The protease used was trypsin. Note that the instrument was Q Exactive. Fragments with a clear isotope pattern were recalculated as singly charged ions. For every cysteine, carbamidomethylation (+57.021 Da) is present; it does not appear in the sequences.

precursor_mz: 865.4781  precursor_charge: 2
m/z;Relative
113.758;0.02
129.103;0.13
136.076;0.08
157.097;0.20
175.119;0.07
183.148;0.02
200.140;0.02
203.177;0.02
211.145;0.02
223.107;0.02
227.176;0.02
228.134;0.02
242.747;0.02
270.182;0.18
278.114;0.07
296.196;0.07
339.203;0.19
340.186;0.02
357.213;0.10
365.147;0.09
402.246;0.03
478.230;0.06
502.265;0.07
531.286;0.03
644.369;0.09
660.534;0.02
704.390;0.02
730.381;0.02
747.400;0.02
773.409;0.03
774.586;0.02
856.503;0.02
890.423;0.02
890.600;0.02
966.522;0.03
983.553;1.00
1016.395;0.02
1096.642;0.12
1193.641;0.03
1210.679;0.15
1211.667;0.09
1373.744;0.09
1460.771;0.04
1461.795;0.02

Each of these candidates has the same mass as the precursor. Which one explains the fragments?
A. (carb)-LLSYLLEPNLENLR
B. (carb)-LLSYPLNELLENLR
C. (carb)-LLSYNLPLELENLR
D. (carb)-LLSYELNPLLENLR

The answer is C, (carb)-LLSYNLPLELENLR. Matching b and y ions: 10 for A, 10 for B, 14 for C and 10 for D.

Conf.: fairly confident
Peaks accounted for:
ion	m/z
y8	983.553
b1	157.097
b3-H2O	339.203
b2	270.182
y10	1210.679
a1	129.103
y9	1096.642
b3	357.213
y5	644.369
int SYN	365.147
y11	1373.744
immonium Y	136.076
b4-H2O	502.265
y1	175.119
int YN	278.114
int LSYN	478.230
y12	1460.771
y6	773.409
y8-NH3	966.522
y4	531.286
y3	402.246
int PLE	340.186
b6	747.400
int LP	211.145
int NL	228.134
b6-NH3	730.381
int NL-CO	200.140
int LP-CO	183.148